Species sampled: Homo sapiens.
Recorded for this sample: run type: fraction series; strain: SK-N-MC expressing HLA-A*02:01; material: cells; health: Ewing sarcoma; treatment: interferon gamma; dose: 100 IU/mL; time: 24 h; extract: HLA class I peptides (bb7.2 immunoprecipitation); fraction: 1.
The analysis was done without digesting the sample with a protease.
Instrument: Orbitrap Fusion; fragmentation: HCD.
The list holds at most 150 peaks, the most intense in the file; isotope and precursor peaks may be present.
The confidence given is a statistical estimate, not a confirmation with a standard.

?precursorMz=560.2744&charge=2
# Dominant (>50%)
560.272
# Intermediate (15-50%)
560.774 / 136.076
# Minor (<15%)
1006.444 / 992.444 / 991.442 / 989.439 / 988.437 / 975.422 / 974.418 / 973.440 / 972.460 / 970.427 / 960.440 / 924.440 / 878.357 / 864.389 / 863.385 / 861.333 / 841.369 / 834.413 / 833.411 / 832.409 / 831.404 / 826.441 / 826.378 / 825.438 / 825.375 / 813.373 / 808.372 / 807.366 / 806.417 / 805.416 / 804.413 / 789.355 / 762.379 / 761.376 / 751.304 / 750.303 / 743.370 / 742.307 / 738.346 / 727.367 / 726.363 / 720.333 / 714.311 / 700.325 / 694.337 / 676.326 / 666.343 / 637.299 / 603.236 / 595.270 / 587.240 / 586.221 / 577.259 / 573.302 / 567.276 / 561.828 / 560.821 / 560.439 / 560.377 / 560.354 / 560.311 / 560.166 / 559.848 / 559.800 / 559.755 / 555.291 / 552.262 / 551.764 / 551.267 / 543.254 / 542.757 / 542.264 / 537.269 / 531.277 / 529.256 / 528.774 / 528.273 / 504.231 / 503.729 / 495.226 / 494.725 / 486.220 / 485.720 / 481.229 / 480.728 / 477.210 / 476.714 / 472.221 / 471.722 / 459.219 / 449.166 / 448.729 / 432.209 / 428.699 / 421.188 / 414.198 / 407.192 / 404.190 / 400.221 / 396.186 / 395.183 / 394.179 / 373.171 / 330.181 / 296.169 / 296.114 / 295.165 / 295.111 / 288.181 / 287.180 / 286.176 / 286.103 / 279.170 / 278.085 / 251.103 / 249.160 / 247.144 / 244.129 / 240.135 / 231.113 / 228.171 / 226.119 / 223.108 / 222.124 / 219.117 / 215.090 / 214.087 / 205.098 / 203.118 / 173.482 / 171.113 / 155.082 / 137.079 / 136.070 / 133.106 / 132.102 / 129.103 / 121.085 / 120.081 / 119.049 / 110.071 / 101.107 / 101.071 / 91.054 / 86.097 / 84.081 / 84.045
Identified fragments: 132.10 -> y1 +L; 295.17 -> y2 +Y; 726.36 -> y6; 825.44 -> y7 +V; 972.46 -> y8 +M[+15.9949]; 295.11 -> b2 +FM[+15.9949]; 394.18 -> b3 +V; 637.30 -> b5 +KD; 738.35 -> b6 +T; 825.38 -> b7 +S; 988.44 -> b8 +Y; 494.73 -> b8^2+; 231.11 -> b2-CH4SO; 330.18 -> b3-CH4SO; 573.30 -> b5-CH4SO; 720.33 -> b6-H2O; 761.38 -> b7-CH4SO; 807.37 -> b7-H2O; 404.19 -> b7-H2O^2+; 924.44 -> b8-CH4SO; 970.43 -> b8-H2O; 485.72 -> b8-H2O^2+; 528.27 -> p-CH4SO^2+; 551.27 -> p-H2O^2+; 560.27 -> p^2+; 223.11 -> SY-CO internal; 228.17 -> VK internal; 244.13 -> KD internal; 251.10 -> SY internal; 432.21 -> KDTS internal; 84.08 -> Imm-K-NH3; 86.10 -> Imm-L/I; 101.11 -> Imm-K; 120.08 -> Imm-F; 136.08 -> Imm-Y; 121.09 -> Imm-F isotope; 133.11 -> y1 isotope; 137.08 -> Imm-Y isotope; 296.11 -> b2 isotope; 296.17 -> y2 isotope; 395.18 -> b3 isotope; 396.19 -> b3 2nd isotope; 486.22 -> b8-H2O^2+ isotope; 495.23 -> b8^2+ isotope; 528.77 -> p-CH4SO^2+ isotope; 551.76 -> p-H2O^2+ isotope; 552.26 -> p-H2O^2+ 2nd isotope; 727.37 -> y6 isotope; 762.38 -> b7-CH4SO isotope; 808.37 -> b7-H2O isotope; 826.38 -> b7 isotope; 826.44 -> y7 isotope; 989.44 -> b8 isotope
Rank 1: FM[+15.9949]VKDTSYL, secure, 99%
Matched intensity: 62% | Bonds covered: 7 of 8 | Protein's organism: Homo sapiens